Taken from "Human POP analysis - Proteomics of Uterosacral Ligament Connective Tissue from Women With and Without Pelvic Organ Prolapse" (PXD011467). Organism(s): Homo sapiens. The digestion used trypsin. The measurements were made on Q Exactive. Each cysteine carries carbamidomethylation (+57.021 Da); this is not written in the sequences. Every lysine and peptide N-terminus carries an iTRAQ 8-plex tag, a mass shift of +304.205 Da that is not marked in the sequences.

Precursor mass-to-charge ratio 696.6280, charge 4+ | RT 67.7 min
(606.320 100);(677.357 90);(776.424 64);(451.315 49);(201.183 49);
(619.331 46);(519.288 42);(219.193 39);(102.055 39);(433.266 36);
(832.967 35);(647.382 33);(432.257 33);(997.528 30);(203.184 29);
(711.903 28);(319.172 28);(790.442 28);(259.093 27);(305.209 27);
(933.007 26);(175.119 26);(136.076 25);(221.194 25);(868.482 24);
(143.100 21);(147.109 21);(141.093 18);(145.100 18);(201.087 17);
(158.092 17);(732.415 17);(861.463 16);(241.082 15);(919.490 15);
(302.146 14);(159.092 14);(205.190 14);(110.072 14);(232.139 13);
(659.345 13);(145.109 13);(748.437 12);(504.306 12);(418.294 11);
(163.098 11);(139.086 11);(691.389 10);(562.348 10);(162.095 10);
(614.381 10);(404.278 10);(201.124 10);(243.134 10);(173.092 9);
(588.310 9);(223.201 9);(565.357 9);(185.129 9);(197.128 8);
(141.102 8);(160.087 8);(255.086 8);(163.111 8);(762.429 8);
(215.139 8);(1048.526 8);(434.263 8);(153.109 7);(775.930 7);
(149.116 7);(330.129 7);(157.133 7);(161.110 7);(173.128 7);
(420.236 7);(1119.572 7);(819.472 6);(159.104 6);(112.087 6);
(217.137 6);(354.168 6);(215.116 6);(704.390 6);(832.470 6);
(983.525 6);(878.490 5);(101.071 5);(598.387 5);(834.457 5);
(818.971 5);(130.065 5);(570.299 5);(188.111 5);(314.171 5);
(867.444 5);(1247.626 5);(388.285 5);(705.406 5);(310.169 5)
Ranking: {"QADLEKEELAEELASSLSGR": "99%"}
Mods: only the fixed ones
Theoretical neutral mass: 2782.4810 Da
Mass error: +0.7 ppm
Intensity explained: 61%
Organism: Homo sapiens
Precursor neutral mass: 2782.483 Da
Order not fixed by the main ion series: none
Peak identities: {"175.12": "y1", "232.14": "y2", "319.17": "y3", "160.09": "y3++", "432.26": "y4", "519.29": "y5", "606.32": "y6", "677.36": "y7", "790.44": "y8", "919.49": "y9", "1048.53": "y10", "1119.57": "y11", "433.27": "b1", "504.31": "b2", "619.33": "b3", "732.42": "b4", "861.46": "b5", "647.38": "b6++", "711.90": "b7++", "776.42": "b8++", "832.97": "b9++", "868.48": "b10++", "933.01": "b11++", "997.53": "b12++", "158.09": "y1-NH3", "215.12": "y2-NH3", "302.15": "y3-NH3", "588.31": "y6-H2O", "659.35": "y7-H2O", "157.13": "int LA-CO", "173.09": "int AE-CO", "173.13": "int SL-CO", "185.13": "int LA", "201.09": "int AE", "201.12": "int SL", "215.14": "int LE-CO", "241.08": "int EE-H2O", "243.13": "int LE", "259.09": "int EE", "314.17": "int ELA", "330.13": "int AEE", "562.35": "int EK", "691.39": "int EKE", "101.07": "imm(Q)", "102.06": "imm(E)", "112.09": "imm(R-NH3)"}